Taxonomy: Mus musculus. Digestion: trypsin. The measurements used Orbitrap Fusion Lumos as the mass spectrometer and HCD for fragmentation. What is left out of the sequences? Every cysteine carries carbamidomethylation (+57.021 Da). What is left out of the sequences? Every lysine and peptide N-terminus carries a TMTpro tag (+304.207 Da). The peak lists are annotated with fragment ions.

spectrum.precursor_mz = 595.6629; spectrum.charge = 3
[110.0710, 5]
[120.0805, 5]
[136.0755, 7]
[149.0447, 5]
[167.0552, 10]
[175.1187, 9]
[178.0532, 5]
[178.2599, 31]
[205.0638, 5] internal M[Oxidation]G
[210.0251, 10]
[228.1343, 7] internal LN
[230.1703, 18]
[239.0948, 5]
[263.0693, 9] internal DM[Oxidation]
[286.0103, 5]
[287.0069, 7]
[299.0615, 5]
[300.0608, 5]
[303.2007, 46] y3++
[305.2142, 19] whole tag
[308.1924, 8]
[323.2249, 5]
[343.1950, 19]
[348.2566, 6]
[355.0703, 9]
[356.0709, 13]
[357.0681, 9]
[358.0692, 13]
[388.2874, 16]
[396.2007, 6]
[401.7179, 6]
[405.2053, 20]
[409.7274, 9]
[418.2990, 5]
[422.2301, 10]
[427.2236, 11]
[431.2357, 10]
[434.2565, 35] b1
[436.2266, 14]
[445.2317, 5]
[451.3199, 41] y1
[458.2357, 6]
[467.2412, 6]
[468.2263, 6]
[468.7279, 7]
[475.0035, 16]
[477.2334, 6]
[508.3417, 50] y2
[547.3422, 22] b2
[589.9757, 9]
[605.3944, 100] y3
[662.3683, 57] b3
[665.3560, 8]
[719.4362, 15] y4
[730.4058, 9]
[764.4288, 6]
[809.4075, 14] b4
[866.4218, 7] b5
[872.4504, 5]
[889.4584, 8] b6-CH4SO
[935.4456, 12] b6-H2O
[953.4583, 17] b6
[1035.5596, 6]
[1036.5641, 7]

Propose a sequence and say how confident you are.
EIDM[Oxidation]GSLNPGK (99%)

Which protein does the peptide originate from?
Hexokinase-2 (Hk2, O08528), residues 280 to 290.

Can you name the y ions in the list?
y1, y2, y3 and y4.

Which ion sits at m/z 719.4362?
m/z 719.4362, ion y4, the last 4 residues (NPGK), charge 1+.

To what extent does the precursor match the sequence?
The theoretical m/z is 595.6618, which gives an error of +1.9 ppm.